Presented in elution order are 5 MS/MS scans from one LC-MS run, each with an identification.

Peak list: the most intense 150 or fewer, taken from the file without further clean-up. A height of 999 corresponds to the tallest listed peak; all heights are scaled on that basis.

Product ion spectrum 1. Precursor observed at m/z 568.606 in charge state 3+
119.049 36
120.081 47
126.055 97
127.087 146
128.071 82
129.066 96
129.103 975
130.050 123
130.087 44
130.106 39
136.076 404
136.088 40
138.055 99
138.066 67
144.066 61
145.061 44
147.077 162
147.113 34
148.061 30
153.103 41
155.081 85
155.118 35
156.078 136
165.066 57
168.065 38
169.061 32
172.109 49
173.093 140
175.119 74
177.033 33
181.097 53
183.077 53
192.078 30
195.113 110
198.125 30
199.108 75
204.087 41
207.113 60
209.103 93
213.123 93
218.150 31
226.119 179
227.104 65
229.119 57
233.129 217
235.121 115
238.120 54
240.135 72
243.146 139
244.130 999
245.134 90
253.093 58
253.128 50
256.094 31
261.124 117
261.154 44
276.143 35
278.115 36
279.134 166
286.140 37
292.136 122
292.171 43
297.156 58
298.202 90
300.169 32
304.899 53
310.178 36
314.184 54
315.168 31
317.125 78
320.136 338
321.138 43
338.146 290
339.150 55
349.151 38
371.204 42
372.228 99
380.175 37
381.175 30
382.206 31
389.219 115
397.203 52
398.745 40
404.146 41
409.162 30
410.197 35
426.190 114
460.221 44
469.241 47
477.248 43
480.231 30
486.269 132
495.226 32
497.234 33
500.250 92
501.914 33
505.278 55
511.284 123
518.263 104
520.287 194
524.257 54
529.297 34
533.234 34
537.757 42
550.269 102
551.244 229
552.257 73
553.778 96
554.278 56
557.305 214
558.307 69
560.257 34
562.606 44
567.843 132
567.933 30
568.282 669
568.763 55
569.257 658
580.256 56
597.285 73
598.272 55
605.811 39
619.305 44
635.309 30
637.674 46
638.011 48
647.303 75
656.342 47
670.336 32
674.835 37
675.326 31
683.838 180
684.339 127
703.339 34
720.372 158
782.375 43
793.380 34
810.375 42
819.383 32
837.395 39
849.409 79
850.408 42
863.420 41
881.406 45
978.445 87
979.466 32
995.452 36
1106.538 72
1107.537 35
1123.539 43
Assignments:
y1 +Q	147.077
y2 +P	244.130
y3 +K	372.228
y4 +N	486.269
y5 +A	557.305
y6 +Y	720.372
y7 +E	849.409
y8 +E	978.445
y9 +K	1106.538
y9²⁺	553.778
y10²⁺ +Y	635.309
y11²⁺ +P	683.838
y12³⁺ +H	501.914
b3 +EAH	338.146
b5 +PY	598.272
y1-H2O	129.066
y1-NH3	130.050
y2-H2O	226.119
y2-NH3	227.104
y4-NH3	469.241
y4-NH3²⁺	235.121
y6-NH3	703.339
y11-H2O²⁺	674.835
y11-NH3²⁺	675.326
b2-H2O	183.077
b3-H2O	320.136
b5-H2O	580.256
b7-H2O	837.395
a2	173.093
p-H2O³⁺	562.606
internal ANK	314.184
internal YAN	349.151
internal PYK	389.219
internal YANK	477.248
internal PYKE	518.263
internal PYKEE	647.303
imm. Y	136.076
y2 iso1	245.134
b3-H2O iso1	321.138
b3 iso1	339.150
y9²⁺ iso1	554.278
y5 iso1	558.307
y11²⁺ iso1	684.339
y7 iso1	850.408
y9 iso1	1107.537
Best candidate: EAHPYKEEYANKPQ, probability 99%

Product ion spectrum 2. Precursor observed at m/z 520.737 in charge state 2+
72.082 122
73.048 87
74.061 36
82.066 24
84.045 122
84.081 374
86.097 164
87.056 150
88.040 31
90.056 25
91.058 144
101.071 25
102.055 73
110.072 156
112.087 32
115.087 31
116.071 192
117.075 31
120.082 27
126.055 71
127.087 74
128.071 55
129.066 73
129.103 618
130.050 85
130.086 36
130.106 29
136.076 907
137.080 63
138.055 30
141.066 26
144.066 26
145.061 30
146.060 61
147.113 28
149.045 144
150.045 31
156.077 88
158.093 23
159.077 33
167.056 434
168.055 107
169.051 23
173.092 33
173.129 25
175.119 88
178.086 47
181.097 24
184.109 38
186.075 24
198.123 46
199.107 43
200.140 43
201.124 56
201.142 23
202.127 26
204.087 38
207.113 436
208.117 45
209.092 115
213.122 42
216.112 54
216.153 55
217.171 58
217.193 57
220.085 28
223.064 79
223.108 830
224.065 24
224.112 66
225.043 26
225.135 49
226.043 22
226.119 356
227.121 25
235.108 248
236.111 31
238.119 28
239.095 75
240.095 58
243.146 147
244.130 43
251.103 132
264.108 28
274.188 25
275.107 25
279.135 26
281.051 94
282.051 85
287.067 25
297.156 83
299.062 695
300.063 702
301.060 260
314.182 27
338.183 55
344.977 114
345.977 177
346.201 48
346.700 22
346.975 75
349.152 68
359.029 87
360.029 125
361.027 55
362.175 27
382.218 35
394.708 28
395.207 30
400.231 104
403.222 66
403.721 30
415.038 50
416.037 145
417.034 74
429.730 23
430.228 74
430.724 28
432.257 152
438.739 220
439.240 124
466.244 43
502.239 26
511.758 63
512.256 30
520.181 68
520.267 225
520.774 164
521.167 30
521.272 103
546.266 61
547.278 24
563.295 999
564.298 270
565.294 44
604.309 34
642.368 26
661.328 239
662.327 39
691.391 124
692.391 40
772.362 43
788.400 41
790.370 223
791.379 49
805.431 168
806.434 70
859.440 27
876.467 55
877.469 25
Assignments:
y1 +R	175.119
y2 +V	274.188
y4 +GT	432.257
y6 +GD	604.309
y7 +G	661.328
y8 +E	790.370
b2 +SY	251.103
y1-NH3	158.093
y8-H2O	772.362
a2	223.108
imm. V	72.082
imm. T	74.061
imm. E-H2O	84.045
imm. D	88.040
imm. E	102.055
imm. R-NH3	112.087
imm. Y	136.076
imm. Y iso1	137.080
a2 iso1	224.112
y7 iso1	662.327
y8 iso1	791.379
Best candidate: SYEGGDGTVR, probability 99%

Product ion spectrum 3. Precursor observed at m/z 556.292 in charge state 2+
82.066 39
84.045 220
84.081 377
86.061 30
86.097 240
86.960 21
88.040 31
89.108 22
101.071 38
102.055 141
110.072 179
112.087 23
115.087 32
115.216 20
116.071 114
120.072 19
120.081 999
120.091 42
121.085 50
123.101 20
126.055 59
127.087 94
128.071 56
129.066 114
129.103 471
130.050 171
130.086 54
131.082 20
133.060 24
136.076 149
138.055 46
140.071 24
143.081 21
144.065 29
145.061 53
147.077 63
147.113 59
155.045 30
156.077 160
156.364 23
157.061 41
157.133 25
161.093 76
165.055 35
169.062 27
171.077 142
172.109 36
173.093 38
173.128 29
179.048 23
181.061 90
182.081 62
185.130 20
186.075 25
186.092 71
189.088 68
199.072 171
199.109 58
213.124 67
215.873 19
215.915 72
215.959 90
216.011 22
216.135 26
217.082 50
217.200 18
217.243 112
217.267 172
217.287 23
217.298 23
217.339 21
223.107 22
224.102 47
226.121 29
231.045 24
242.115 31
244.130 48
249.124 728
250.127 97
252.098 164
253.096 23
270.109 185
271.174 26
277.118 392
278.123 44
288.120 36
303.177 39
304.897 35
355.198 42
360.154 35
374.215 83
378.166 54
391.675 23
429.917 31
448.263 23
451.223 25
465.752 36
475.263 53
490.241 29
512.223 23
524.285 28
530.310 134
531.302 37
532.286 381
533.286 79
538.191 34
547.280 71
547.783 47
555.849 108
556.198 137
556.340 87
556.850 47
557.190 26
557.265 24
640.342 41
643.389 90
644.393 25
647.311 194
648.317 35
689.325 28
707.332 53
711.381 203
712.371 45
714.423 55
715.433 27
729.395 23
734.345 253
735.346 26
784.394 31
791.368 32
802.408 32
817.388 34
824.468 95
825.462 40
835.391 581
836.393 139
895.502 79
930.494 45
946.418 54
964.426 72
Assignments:
y1 +Y	182.081
y5	640.342
y6 +A	711.381
y7 +I	824.468
y8 +A	895.502
b1 +[Acetyl]-S	130.050
b2 +S	217.082
b3 +A	288.120
b8	802.408
b9 +K	930.494
b9²⁺	465.752
b2-H2O	199.072
b3-H2O	270.109
b8-H2O	784.394
a1	102.055
a2	189.088
imm. K-NH3	84.081
imm. L/I	86.097
imm. R-NH3	112.087
imm. Y	136.076
Best candidate: [Acetyl]-SSAIARSSKY, probability 99%

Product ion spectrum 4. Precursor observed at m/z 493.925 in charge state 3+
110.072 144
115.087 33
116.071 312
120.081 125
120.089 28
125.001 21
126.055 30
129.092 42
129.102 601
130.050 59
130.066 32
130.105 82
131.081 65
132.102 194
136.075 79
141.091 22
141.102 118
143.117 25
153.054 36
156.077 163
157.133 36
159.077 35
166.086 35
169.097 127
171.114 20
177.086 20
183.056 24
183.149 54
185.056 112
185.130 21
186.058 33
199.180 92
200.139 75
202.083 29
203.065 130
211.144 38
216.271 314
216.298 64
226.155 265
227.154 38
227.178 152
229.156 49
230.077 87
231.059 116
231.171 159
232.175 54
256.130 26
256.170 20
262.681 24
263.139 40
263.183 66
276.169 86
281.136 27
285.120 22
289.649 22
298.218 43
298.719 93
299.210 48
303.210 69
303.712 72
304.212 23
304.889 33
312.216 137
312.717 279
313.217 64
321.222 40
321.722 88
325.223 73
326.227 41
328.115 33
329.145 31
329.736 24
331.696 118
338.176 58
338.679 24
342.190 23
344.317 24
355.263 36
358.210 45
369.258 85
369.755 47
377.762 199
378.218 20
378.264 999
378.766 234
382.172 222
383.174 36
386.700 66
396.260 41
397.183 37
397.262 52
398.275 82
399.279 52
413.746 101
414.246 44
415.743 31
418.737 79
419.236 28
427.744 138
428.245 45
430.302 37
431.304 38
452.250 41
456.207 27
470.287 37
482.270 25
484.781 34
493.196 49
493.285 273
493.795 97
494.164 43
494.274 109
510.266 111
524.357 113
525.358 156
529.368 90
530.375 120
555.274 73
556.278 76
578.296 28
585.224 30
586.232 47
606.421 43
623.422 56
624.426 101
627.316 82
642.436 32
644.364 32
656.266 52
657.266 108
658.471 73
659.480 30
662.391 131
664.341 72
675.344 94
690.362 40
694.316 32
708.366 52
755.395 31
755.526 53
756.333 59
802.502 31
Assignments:
y1 +H	156.077
y2 +E	285.120
y3 +P	382.172
y5 +PV	578.296
y5²⁺	289.649
y6 +P	675.344
y6²⁺	338.176
y7²⁺ +P	386.700
b2 +TG	159.077
b4 +TH	397.183
b5 +I	510.266
b7 +PT	708.366
b7-H2O	690.362
a2	131.081
a5	482.270
imm. H	110.072
y6²⁺ iso1	338.679
y3 iso1	383.174
Best candidate: TGTHIPTPPPVPEH, probability 90%

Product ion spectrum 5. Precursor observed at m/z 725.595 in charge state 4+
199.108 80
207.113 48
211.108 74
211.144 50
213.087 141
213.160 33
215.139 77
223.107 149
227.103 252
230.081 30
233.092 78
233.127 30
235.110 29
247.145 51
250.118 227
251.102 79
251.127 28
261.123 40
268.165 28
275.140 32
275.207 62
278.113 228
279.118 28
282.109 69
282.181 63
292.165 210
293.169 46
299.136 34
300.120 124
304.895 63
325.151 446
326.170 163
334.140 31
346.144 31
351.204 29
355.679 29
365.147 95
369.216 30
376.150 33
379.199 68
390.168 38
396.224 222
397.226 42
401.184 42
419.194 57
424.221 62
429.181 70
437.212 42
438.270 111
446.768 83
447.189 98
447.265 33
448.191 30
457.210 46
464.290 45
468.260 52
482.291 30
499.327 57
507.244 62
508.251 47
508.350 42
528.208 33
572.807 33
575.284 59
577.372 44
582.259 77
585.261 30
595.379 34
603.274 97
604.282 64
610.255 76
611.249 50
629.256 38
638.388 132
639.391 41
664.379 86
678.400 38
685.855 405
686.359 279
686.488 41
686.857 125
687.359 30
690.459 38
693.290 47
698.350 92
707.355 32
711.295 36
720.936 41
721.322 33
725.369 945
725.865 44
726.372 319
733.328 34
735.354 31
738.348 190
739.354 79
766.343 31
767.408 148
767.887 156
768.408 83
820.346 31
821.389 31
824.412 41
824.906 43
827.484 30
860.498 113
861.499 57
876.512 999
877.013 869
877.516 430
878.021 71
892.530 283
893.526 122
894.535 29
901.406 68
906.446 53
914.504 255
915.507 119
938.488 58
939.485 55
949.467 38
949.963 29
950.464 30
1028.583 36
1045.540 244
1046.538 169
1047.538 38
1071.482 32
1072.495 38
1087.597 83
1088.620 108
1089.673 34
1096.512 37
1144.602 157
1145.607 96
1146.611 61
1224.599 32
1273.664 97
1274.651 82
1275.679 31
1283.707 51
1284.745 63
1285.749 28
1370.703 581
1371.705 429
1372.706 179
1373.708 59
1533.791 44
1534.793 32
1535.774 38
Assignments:
y2 +KK	275.207
y3 +Y	438.270
y5 +SI	638.388
y7 +FE	914.504
y8 +M	1045.540
y9 +V	1144.602
y9²⁺	572.807
y10 +E	1273.664
y11 +P	1370.703
y11²⁺	685.855
y12 +Y	1533.791
y13²⁺ +N	824.412
y15²⁺ +SY	949.467
b2 +YK	292.165
b6	738.348
b7 +Y	901.406
y17-H2O²⁺	1072.495
b2-NH3	275.140
b6-NH3	721.322
b9-H2O	1071.482
internal PDS-H2O	282.109
internal PDS	300.120
internal PEV	326.170
internal SYN	365.147
internal YPE	390.168
internal PDSF	447.189
internal PEVM	457.210
internal SYNY	528.208
internal PEVMF	604.282
internal PDSFY	610.255
internal PDSFYT	711.295
internal PEVMFE	733.328
b2 iso1	293.169
internal PDSF iso1	448.191
y5 iso1	639.391
y11²⁺ iso1	686.359
y11²⁺ iso2	686.857
y11²⁺ iso3	687.359
b6 iso1	739.354
y13²⁺ iso1	824.906
y7 iso1	915.507
y15²⁺ iso1	949.963
y15²⁺ iso2	950.464
y8 iso1	1046.538
y8 iso2	1047.538
y9 iso1	1145.607
y9 iso2	1146.611
y11 iso1	1371.705
y11 iso2	1372.706
y11 iso3	1373.708
y12 iso1	1534.793
Best candidate: YKPDSFYTSYNYPEVMFESIYKK, probability 99%

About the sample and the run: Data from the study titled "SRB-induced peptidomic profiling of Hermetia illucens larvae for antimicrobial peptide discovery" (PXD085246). The sample was sourced from Hermetia illucens. Recorded for this sample: material: whole larvae; time: fifth-instar larvae, 24 h after challenge; treatment: untreated control; extract: 8 M urea lysate, ultrafiltration filtrate (peptides). Measurement was carried out with no protease digestion. These are HCD spectra acquired on Q Exactive HF-X.